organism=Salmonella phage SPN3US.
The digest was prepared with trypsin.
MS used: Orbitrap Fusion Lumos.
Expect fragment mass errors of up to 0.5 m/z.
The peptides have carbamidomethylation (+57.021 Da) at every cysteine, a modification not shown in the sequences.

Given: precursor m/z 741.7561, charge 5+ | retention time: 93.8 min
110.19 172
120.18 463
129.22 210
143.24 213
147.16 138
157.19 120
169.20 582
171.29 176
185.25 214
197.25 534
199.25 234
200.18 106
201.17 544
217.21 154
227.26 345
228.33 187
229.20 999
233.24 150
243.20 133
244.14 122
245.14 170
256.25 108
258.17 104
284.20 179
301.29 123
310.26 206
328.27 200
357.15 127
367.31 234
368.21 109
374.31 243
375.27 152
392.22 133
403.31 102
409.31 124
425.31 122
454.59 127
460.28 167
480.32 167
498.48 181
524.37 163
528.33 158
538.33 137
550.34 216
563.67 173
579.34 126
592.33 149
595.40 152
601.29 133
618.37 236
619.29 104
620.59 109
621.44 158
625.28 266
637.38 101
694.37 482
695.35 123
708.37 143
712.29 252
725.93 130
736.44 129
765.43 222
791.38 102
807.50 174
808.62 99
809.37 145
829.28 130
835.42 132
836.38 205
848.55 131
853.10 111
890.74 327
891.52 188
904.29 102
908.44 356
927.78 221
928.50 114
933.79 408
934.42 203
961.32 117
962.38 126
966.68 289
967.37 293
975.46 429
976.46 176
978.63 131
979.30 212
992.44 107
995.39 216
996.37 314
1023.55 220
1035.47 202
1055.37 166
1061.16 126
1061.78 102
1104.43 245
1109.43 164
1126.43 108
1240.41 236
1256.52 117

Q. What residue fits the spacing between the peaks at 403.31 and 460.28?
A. The separation is 56.97, consistent with glycine (G) at residue mass 57.02.

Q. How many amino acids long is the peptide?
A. Residues: 34.

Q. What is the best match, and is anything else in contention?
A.
  VEVPVLGIVENMSMHICSNCGHHEPIFGTGGAQK, almost certain, 99%

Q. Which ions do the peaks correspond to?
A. y1 = 147.16 | y4 = 403.31 | y5 = 460.28 | y7 = 618.37 | y8 = 765.43 | y10 = 975.46 | y24³⁺ = 890.74 | y25³⁺ = 933.79 | b2 = 229.20 | b4 = 425.31 | b5 = 524.37 | b6 = 637.38 | b7 = 694.37 | b8 = 807.50 | y2-NH3 = 258.17 | a2 = 201.17 | b3 or y3-H2O = 328.27 | y19²⁺ or b10 = 1035.47 | y11 or y20²⁺ = 1104.43 | imm H = 110.19 | imm F = 120.18 | y7 isotope = 619.29 | b7 isotope = 695.35 | b8 isotope = 808.62 | y10 isotope = 976.46

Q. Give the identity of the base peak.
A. The signal at m/z 229.20 is annotated b2: the first 2 residues (VE), charge 1+.

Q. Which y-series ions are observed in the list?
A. y1, y4, y5, y7, y8, y10, y24 and y25.